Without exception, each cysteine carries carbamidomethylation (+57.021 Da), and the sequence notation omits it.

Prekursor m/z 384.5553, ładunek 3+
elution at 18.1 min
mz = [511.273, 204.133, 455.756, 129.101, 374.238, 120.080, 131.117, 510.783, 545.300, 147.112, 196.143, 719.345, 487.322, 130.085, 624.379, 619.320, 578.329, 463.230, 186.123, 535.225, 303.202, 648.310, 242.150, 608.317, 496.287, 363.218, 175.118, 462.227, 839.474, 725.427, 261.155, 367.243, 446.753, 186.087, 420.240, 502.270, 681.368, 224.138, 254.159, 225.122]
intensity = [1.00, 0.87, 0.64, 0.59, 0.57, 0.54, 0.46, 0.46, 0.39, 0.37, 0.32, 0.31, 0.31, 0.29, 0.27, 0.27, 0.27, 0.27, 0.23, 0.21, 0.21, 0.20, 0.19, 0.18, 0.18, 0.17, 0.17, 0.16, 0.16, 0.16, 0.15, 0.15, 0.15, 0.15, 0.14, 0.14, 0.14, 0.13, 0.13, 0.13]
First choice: IQANTHLAVGK
Conf.: 99%
Alternatives: nothing close
PTMs: none; Monoisotopic mass: 1150.6459 Da; Mass error: -1.5 ppm; Matched intensity: 62%; Cleavages seen: 9 of 10; Protein: HEPN_LA2681 domain-containing protein (wshc-4, Q9NA99); Position in protein: 653-663; Taxon: Caenorhabditis elegans; Observed mass: 1150.644 Da
Peak labels:
ion	m/z
y1-H2O	129.10
y1-NH3	130.09
y1	147.11
internal AN	186.09
y2-H2O	186.12
y2	204.13
b2-H2O	224.14
b2-NH3	225.12
b2	242.15
y3	303.20
y7^2+	363.22
y4	374.24
y8^2+	420.24
y9-H2O^2+	446.75
y9^2+	455.76
y5	487.32
y10-H2O^2+	510.78
y10-NH3^2+	511.27
y6	624.38
b6-NH3	648.31
y7	725.43
y8	839.47

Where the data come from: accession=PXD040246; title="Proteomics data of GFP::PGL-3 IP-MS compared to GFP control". Sample: Caenorhabditis elegans. Conditions of this sample: material: embryos; treatment: heat stress (26 °C); extract: GFP-Trap immunoprecipitation. Digestion enzyme: trypsin. Instrument: Orbitrap Exploris 480, HCD.